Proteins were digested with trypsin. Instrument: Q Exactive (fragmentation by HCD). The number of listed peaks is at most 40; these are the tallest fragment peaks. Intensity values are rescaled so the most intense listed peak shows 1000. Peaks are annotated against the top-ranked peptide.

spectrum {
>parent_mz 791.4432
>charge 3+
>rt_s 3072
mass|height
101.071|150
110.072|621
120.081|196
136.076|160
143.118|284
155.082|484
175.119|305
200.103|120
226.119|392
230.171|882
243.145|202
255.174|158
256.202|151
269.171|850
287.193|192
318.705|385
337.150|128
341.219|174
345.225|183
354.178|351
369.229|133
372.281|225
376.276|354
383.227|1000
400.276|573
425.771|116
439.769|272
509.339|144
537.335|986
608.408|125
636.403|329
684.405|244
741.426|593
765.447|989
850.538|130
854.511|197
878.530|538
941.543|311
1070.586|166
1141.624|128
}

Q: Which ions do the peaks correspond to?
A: 383.227 is b5^2, 765.447 is b5, 537.335 is b3, 230.171 is whole tag, 269.171 is b3^2, 110.072 is immonium H, 741.426 is y7, 400.276 is b2, 878.530 is b6, 155.082 is int. PG, 226.119 is int. PGA, 318.705 is b4^2, 354.178 is int. PGAQ, 636.403 is b4, 941.543 is y9, 175.119 is y1, 439.769 is b6^2, 684.405 is y6, 372.281 is a2, 854.511 is y8, 287.193 is b1, 345.225 is y3, 1070.586 is y10, 101.071 is immonium Q, 509.339 is a3, 850.538 is a6, 1141.624 is y11, 608.408 is a4, 200.103 is int. AQ

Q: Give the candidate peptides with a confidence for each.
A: (tmt)-GIHVEIPGAQAESLGPLQ(deam)VAR
Confidence: high

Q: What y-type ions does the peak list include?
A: y1, y3, y6, y7, y8, y9, y10 and y11.

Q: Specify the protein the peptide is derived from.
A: Electron transfer flavoprotein subunit beta (Etfb, Q9DCW4), residues 86 to 106 (shared; other genes: 1).